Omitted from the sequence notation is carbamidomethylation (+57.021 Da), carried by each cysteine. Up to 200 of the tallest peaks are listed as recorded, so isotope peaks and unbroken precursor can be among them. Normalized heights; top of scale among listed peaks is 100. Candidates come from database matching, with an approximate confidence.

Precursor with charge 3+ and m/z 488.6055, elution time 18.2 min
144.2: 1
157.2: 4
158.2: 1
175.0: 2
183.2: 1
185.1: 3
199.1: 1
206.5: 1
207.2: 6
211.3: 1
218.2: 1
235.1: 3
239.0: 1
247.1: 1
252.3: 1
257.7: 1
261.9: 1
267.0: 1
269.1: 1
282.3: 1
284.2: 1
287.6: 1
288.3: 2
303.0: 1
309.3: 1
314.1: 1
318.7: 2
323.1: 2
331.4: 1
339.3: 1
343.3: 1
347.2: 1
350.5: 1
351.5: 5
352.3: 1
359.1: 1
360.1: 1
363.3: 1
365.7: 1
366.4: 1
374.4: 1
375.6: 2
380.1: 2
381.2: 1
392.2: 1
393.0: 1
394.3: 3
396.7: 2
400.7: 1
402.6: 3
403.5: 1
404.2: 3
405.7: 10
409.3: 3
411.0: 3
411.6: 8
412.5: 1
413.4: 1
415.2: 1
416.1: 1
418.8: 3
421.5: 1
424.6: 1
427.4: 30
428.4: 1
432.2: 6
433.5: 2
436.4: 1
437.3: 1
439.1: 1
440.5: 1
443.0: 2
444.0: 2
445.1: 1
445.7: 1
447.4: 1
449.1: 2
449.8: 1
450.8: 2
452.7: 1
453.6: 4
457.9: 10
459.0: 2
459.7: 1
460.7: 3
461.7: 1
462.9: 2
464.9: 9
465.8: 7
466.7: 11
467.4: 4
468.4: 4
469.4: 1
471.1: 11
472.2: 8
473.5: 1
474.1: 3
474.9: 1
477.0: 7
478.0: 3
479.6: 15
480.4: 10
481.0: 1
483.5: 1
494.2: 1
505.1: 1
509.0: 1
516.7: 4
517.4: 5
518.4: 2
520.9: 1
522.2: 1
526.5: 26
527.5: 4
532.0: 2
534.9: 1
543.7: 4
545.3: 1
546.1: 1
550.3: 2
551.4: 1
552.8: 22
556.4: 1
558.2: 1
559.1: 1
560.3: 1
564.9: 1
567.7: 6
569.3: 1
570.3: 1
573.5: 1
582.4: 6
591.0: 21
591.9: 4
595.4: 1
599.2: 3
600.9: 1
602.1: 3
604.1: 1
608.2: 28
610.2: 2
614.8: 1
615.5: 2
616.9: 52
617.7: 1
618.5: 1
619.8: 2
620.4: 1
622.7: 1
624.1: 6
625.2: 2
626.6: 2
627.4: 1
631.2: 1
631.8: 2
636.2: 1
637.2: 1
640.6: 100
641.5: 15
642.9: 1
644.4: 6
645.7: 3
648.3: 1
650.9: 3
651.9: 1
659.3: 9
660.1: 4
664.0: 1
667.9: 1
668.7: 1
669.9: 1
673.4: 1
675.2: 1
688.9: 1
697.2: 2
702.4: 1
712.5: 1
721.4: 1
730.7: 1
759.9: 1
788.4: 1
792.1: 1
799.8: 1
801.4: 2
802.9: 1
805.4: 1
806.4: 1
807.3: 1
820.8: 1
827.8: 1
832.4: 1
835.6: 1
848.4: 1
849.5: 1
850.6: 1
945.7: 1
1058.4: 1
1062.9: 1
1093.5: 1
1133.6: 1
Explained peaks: 432.2 (y4), 644.4 (y6), 457.9 (y8^2), 526.5 (y9^2), 591.0 (y10^2), 640.6 (y11^2), 427.4 (y11^3), 464.9 (y12^3), 185.1 (b2), 411.0 (b7^2), 516.7 (b9^2), 659.3 (b12^2), 157.2 (a2)
Possible identities:
* ALVEHRNPDTLAK [almost certain, 99%]
Elemental formula: C63H106N20O20
Calculated mass: 1462.7892 Da
Mass error: +3.7 ppm
Intensity explained: 34%
Backbone bonds with an ion: 8 of 12
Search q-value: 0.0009
Source protein: Stress-induced protein sti1, putative (Tb05.26K5.210, Q57ZX0)
Position in protein: 328-340

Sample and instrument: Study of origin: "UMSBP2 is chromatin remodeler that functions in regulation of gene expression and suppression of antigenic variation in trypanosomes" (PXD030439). Source organism: Trypanosoma brucei. Cell lysate passed over TbUMSBP2 affinity column; high-salt eluates separated by SDS-PAGE, bands excised and trypsin-digested; peptides analysed by LC-MS/MS on LTQ Orbitrap. Experimental condition: material: cell lysate; treatment: affinity pull-down with TbUMSBP2 bait; extract: high-salt eluate, SDS-PAGE gel band, tryptic digest. Peptides were generated by digestion with trypsin. Instrument: LTQ Orbitrap (fragmentation by CID). MS2 resolution: low (0.5 m/z tolerance).